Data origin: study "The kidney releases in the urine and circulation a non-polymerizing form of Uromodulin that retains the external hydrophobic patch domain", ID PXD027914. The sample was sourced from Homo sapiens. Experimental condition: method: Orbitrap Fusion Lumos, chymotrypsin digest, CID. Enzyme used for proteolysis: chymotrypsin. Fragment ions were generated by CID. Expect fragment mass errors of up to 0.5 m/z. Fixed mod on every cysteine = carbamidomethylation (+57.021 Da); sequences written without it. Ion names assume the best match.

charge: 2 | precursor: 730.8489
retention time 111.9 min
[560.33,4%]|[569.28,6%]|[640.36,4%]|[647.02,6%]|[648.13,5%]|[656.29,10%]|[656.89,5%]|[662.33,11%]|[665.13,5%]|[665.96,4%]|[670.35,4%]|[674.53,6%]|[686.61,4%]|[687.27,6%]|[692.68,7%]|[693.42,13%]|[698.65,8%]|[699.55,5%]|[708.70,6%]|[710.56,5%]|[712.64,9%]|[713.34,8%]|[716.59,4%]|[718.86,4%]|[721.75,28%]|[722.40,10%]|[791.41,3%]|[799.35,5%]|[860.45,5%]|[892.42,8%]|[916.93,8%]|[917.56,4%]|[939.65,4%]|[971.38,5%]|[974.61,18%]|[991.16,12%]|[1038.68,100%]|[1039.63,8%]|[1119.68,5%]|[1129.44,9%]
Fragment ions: {"569.28": "b5", "662.33": "y7", "670.35": "b6", "721.75": "precursor-H2O++", "791.41": "y8", "799.35": "b7", "892.42": "y9", "971.38": "b9", "1129.44": "b11"}
Peptide candidates:
* SGNYFTETAGTSLL (prob. 90%)
Calculated monoisotopic mass: 1459.6831 Da
Mass error: +0.1 ppm
Matched intensity: 21%
Source protein: 5'-3' exonuclease PLD3 (PLD3, Q8IV08)
Protein's organism: Homo sapiens
Observed mass: 1459.683 Da